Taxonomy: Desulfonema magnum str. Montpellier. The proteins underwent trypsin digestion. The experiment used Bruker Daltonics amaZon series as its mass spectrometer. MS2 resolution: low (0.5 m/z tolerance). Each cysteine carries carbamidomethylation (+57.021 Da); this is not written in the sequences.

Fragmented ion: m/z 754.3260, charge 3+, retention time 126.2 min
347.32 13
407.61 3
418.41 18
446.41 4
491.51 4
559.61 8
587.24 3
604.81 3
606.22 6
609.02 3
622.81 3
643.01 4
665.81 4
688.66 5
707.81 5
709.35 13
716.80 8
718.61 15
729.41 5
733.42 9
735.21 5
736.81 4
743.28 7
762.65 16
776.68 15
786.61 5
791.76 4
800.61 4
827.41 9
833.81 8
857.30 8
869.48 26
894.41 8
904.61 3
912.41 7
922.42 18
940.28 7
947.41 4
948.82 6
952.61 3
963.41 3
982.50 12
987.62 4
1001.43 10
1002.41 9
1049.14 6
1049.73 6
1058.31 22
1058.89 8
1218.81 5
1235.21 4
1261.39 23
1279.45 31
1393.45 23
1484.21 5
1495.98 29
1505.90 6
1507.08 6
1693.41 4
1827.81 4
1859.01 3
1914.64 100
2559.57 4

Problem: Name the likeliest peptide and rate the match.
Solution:
1. DENHLPYCSYICCMASLK (99%)

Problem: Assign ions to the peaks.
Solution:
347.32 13 y3
407.61 3 none
418.41 18 y4
446.41 4 none
491.51 4 none
559.61 8 none
587.24 3 none
604.81 3 none
606.22 6 none
609.02 3 none
622.81 3 none
643.01 4 none
665.81 4 none
688.66 5 none
707.81 5 none
709.35 13 y6
716.80 8 none
718.61 15 none
729.41 5 none
733.42 9 none
735.21 5 none
736.81 4 none
743.28 7 none
762.65 16 none
776.68 15 b12^2+
786.61 5 none
791.76 4 none
800.61 4 none
827.41 9 none
833.81 8 none
857.30 8 b13^2+
869.48 26 y7 or b7
894.41 8 none
904.61 3 none
912.41 7 none
922.42 18 b14^2+
940.28 7 none
947.41 4 none
948.82 6 none
952.61 3 none
963.41 3 none
982.50 12 y8
987.62 4 none
1001.43 10 b16^2+ or a8
1002.41 9 none
1049.14 6 b17-H2O^2+
1049.73 6 none
1058.31 22 b17^2+
1058.89 8 none
1218.81 5 none
1235.21 4 none
1261.39 23 none
1279.45 31 b10
1393.45 23 none
1484.21 5 none
1495.98 29 none
1505.90 6 none
1507.08 6 none
1693.41 4 none
1827.81 4 none
1859.01 3 none
1914.64 100 b15
2559.57 4 none

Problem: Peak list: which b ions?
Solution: b10, b12, b13, b14, b15 and b17.

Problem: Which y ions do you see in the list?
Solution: y3, y4, y6 and y8.